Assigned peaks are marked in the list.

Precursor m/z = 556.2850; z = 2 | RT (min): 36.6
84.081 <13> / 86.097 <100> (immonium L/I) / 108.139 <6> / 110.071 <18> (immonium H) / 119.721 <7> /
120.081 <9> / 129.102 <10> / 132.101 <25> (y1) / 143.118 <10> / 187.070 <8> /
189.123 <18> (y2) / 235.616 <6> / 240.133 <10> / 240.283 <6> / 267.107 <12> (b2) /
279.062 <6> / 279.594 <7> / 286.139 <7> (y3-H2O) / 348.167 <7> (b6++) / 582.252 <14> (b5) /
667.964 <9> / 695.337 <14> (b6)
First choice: HEVSEIIDGL [very strong, 99%]
Molecular formula: C48H78N12O18
Theoretical neutral mass: 1110.5557 Da
From protein: Nuclear receptor corepressor 2 (NCOR2, Q9Y618)
Protein positions: 370-379
Neutral mass: 1110.555 Da

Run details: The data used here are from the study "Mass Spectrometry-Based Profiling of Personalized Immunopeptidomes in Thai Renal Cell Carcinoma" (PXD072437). Sample organism: Homo sapiens. Tissue pulverised and lysed; HLA class I complexes immunopurified with W6/32 antibody on Protein G; peptides eluted in 10% acetic acid; offline RP-HPLC into 11 pooled fractions; nano LC-MS/MS on Q Exactive, label-free. Conditions of this sample: material: kidney tumour tissue; clinical group: renal cell carcinoma; extract: HLA class I immunopeptides (W6/32 immunoprecipitation); fraction: 5. Data were acquired on peptides that had not been treated with a protease. The spectra were recorded on Q Exactive HF.